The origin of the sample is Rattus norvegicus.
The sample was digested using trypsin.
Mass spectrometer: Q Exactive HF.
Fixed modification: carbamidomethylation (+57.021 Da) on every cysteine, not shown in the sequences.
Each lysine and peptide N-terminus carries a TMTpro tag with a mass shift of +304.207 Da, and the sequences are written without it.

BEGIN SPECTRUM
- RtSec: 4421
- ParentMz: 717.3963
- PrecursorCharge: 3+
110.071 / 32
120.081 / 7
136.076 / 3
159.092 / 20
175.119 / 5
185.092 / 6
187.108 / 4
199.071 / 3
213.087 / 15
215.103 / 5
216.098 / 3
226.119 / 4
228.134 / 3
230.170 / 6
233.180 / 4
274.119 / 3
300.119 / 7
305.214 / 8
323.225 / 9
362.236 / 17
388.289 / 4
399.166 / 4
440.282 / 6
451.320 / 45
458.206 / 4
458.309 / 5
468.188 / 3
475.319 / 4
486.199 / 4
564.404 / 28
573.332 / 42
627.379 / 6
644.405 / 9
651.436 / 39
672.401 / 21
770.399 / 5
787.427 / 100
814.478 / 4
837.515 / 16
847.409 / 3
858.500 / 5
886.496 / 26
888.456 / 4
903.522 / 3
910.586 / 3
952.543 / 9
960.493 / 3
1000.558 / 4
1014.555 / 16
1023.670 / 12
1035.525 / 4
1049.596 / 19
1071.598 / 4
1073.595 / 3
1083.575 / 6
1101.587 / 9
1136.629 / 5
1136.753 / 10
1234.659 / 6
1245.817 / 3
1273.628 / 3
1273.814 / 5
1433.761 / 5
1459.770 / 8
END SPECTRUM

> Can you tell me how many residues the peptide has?
Peptide length = 14 residues.

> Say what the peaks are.
y1+ (451.320), y2+ (564.404), y3+ (651.436), y4+ (837.515), y5+ (952.543), y6+ (1049.596), y7+ (1136.629), b1+ (362.236), b3+ (573.332), b4+ (672.401), b5+ (787.427), b6+ (886.496), b7+ (1014.555), b8+ (1101.587), b5-NH3+ (770.399), b8-H2O+ (1083.575), a4+ (644.405), a6+ (858.500), a8+ (1073.595), internal-SP (185.092), internal-VD-CO (187.108), internal-PD (213.087), internal-VD (215.103), internal-QS (216.098), internal-VQ (228.134), internal-WS (274.119), internal-SPD (300.119), internal-PDW (399.166), internal-SPDW (486.199), imm W (159.092), cleaved tag (305.214)

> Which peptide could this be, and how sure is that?
GPNVDVQSPDWSLK
Confidence in the match: 0.99

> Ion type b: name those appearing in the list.
b1, b3, b4, b5, b6, b7 and b8.

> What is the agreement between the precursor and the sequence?
Computed m/z 717.3961, giving +0.3 ppm error.

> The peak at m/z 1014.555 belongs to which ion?
The identity of the m/z 1014.555 peak is b7+: the first 7 residues (GPNVDVQ), charge 1+.